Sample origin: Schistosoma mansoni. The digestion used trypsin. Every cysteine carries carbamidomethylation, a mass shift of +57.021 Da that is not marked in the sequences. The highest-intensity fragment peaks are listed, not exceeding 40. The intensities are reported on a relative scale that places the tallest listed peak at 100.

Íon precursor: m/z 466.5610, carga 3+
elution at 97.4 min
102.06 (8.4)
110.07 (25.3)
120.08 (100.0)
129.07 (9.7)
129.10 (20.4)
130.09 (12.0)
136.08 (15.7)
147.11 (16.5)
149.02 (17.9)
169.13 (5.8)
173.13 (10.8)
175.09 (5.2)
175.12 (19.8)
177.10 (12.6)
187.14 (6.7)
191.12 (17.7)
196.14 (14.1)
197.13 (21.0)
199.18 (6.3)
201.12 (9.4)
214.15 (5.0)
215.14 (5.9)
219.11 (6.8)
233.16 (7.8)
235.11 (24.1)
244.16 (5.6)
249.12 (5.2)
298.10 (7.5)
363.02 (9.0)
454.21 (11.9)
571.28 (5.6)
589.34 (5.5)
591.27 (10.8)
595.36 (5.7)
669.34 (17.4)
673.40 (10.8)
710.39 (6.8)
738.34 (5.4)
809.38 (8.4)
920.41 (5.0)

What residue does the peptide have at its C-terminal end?
Lysine, i.e. K.

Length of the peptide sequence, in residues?
It has 11 residues.

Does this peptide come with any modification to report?
Negative.

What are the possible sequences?
QIAFEAFHCFK [99%]

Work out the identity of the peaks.
120.08  imm(F)
110.07  imm(H)
129.10  y1-H2O
147.11  y1
130.09  y1-NH3
454.21  y3
591.27  y4
102.06  imm(E)
809.38  y6
571.28  b5-H2O
738.34  y5
920.41  y7-H2O
214.15  a2

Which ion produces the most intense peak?
The signal at m/z 120.08 is annotated imm(F): the immonium ion of phenylalanine.

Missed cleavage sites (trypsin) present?
Missed cleavages: none.